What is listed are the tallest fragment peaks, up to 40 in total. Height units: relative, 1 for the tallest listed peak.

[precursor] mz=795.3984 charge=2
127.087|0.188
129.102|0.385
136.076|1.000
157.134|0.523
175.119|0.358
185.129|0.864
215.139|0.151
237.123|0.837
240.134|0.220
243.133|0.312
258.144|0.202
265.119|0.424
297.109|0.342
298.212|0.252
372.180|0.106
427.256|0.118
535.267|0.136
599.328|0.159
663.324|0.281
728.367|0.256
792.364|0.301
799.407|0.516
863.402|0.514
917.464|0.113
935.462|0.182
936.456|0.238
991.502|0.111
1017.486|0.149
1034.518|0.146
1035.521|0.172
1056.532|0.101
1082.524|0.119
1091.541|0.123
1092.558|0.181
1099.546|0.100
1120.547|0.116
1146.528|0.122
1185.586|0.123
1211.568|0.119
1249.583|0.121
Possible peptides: {"ALLEEK[Carbamyl]AEQM[Oxidation]NVR": "90%"}
Mods: carbamylation on K6 and oxidation on M10 | Molecular formula: C65H112N20O24S | Calculated mass: 1588.7879 Da | Error: -3.6 ppm | Matched intensity: 44% | Bonds covered: 8 of 12 | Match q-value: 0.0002 | Taxon: Salpingoeca rosetta | Residues whose order the peaks leave open: A1-L2, E5-K6, M10-V12
Annotated peaks:
127.087|0.188 (none)
129.102|0.385 (none)
136.076|1.000 (none)
157.134|0.523 (a2+)
175.119|0.358 (y1+)
185.129|0.864 (b2+)
215.139|0.151 (none)
237.123|0.837 (none)
240.134|0.220 (none)
243.133|0.312 (none)
258.144|0.202 (none)
265.119|0.424 (none)
297.109|0.342 (none)
298.212|0.252 (b3+)
372.180|0.106 (int. LEE)
427.256|0.118 (b4+)
535.267|0.136 (y4+)
599.328|0.159 (y5-CH4SO+)
663.324|0.281 (y5+)
728.367|0.256 (y6-CH4SO+)
792.364|0.301 (y6+)
799.407|0.516 (y7-CH4SO+)
863.402|0.514 (y7+)
917.464|0.113 (none)
935.462|0.182 (none)
936.456|0.238 (none)
991.502|0.111 (none)
1017.486|0.149 (y8-NH3+)
1034.518|0.146 (none)
1035.521|0.172 (none)
1056.532|0.101 (none)
1082.524|0.119 (none)
1091.541|0.123 (none)
1092.558|0.181 (none)
1099.546|0.100 (y9-CH4SO+)
1120.547|0.116 (none)
1146.528|0.122 (y9-NH3+)
1185.586|0.123 (none)
1211.568|0.119 (none)
1249.583|0.121 (none)

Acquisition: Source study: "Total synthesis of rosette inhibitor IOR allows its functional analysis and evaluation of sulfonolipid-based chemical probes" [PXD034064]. For digestion, trypsin was used.